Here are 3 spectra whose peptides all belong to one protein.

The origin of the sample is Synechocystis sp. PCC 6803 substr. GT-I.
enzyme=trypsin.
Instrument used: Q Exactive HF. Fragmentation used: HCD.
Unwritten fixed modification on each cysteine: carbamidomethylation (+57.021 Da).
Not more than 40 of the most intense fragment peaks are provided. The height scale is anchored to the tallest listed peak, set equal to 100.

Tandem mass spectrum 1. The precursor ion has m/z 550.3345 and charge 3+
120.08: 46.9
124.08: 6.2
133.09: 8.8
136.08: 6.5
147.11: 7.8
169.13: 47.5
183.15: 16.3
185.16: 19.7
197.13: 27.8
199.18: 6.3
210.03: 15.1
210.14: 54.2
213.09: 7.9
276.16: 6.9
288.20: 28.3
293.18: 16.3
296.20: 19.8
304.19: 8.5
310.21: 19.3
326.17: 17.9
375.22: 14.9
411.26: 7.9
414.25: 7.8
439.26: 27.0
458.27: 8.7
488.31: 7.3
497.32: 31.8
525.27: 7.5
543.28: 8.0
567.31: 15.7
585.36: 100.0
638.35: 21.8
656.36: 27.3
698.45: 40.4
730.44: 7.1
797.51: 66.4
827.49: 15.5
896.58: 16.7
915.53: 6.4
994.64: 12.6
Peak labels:
147.11,y1
276.16,y2
375.22,y3
488.31,y4
585.36,y5
293.18,y5++
698.45,y6
797.51,y7
896.58,y8
497.32,y9++
656.36,b7
213.09,b2-H2O
326.17,b3-H2O
439.26,b4-H2O
567.31,b6-H2O
638.35,b7-H2O
169.13,int PV-CO
197.13,int PV
296.20,int PVV
310.21,int VLP
Match: ETLIAGAPVVLPLVEK
Match probability: 99%

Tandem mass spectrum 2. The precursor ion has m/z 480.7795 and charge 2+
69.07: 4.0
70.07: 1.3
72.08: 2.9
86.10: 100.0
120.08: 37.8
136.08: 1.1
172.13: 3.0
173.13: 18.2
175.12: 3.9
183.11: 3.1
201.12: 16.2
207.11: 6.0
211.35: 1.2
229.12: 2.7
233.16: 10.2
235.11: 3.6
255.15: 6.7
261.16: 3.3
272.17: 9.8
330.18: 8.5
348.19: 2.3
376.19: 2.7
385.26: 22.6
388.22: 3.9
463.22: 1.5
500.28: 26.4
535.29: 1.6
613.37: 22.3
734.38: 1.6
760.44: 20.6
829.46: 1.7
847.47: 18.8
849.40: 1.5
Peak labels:
175.12,y1
272.17,y2
385.26,y3
500.28,y4
613.37,y5
760.44,y6
847.47,y7
201.12,b2
348.19,b3
255.15,y2-NH3
829.46,y7-H2O
183.11,b2-H2O
330.18,b3-H2O
173.13,a2
207.11,int SF-CO
229.12,int LD
233.16,int FL-CO
235.11,int SF
261.16,int FL
376.19,int FLD
463.22,int SFLD
70.07,immonium P
86.10,immonium L/I
120.08,immonium F
Match: ISFLDIPR
Match probability: 99%

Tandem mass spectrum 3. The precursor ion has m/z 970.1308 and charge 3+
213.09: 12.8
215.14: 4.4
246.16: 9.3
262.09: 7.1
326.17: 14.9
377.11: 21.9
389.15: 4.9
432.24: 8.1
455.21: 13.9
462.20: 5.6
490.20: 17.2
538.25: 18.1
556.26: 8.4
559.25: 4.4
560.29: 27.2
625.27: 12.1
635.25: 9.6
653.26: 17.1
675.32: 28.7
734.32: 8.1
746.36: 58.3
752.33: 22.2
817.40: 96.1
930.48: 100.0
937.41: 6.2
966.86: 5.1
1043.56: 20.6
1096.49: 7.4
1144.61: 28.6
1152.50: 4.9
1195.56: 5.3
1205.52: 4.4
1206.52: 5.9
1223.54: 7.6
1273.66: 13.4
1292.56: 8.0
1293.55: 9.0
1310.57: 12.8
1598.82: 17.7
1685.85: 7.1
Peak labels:
246.16,y2
432.24,y3
560.29,y4
675.32,y5
746.36,y6
817.40,y7
930.48,y8
1043.56,y9
1144.61,y10
1273.66,y11
1598.82,y14
1685.85,y15
262.09,b2
377.11,b3
490.20,b4
653.26,b5
752.33,b6
937.41,b8
1152.50,b10
1223.54,b11
1310.57,b12
635.25,b5-H2O
734.32,b6-H2O
1205.52,b11-H2O
1206.52,b11-NH3
1292.56,b12-H2O
1293.55,b12-NH3
462.20,a4
213.09,int PD
215.14,int TI
326.17,int PDL
389.15,int CDL
455.21,int PDLE
556.26,int PDLET
Match: TCDLYVGQNTASPDLETILAADQWAR
Match probability: 99%

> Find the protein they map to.
1-deoxy-D-xylulose 5-phosphate reductoisomerase (dxr, Q55663).

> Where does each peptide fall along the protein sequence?
ETLIAGAPVVLPLVEK (128-143), ISFLDIPR (343-350), TCDLYVGQNTASPDLETILAADQWAR (355-380).

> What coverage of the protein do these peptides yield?
13% of the protein: 50 of 394 residues.